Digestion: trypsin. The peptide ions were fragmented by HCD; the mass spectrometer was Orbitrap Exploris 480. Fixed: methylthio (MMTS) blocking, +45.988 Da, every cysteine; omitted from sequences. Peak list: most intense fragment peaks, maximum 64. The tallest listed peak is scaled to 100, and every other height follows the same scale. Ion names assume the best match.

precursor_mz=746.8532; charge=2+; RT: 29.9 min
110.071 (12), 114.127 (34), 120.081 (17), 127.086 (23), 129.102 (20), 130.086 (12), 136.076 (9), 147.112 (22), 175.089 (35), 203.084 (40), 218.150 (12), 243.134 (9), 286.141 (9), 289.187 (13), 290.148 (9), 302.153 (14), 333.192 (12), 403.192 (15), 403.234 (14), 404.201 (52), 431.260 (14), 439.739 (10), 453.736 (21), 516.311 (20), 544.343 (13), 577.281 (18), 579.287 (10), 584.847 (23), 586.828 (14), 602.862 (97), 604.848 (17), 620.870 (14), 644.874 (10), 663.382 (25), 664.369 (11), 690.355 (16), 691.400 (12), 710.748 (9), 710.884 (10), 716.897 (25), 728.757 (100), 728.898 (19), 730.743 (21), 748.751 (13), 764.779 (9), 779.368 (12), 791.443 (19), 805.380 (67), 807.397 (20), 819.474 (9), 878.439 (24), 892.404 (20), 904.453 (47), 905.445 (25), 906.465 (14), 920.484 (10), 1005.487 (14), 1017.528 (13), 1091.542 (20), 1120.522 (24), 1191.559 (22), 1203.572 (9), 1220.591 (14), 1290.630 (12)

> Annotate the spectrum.
147.112 y1, 333.192 y2, 690.355 y5, 805.380 y6, 403.192 y6^2, 892.404 y7, 1005.487 y8, 1120.522 y9, 1191.559 y10, 1290.630 y11, 203.084 b2, 302.153 b3, 129.102 y1-H2O, 130.086 y1-NH3, 175.089 a2, 286.141 internal VAD

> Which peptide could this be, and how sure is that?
{"AMVADLSDDEIWK": 0.99}

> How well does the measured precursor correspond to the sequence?
theoretical_mz=746.8530; error=+0.2 ppm.

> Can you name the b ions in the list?
b2 and b3.

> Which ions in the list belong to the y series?
y1, y2, y5, y6, y7, y8, y9, y10 and y11.

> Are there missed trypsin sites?
Missed cleavages: none.